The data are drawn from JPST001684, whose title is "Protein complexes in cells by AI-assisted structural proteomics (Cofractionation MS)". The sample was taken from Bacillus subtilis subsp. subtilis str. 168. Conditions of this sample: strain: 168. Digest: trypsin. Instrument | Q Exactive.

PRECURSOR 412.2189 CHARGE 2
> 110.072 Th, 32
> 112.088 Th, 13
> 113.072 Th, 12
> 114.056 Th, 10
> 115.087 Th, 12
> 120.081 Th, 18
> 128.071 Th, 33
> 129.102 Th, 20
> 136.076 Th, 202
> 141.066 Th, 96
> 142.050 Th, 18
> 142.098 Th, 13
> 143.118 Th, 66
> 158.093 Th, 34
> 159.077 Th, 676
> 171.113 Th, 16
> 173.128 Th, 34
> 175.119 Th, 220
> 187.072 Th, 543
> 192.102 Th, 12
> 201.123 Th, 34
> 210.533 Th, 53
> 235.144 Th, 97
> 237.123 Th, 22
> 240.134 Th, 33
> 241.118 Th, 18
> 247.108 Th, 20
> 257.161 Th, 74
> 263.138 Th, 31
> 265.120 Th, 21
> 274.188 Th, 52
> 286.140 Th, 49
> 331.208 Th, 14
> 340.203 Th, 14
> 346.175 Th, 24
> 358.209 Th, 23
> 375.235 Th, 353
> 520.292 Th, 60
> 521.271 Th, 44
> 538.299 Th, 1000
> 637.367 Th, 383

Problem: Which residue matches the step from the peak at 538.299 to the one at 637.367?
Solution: The spacing comes out at 99.068. That corresponds to valine (V), residue mass 99.068.

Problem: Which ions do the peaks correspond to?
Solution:
y1 +R	175.12
y2 +V	274.19
y3 +T	375.24
y4 +Y	538.30
y5 +V	637.37
b2 +DA	187.07
b3 +V	286.14
y1-17	158.09
y2-17	257.16
y3-17	358.21
y4-18	520.29
y4-17	521.27
a2	159.08
int AV-28	143.12
int AV	171.11
int TV-28	173.13
int TV	201.12
int VY-28	235.14
int YT-28	237.12
int YT-18	247.11
int VY	263.14
int YT	265.12
imm R-17	112.09
imm Y	136.08

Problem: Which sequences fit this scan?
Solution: DAVYTVR
Certainty: high, 99%

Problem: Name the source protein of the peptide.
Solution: Malonyl CoA-acyl carrier protein transacylase (fabD, P71019), residues 108 to 114.

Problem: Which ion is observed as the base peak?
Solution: At m/z 538.299 the ion is y4, which denotes the last 4 residues (YTVR), charge 1+.

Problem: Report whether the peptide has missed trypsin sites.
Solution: The peptide contains none.

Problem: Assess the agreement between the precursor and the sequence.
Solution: The theoretical value, m/z 412.2191, yields a relative error of -0.4 ppm.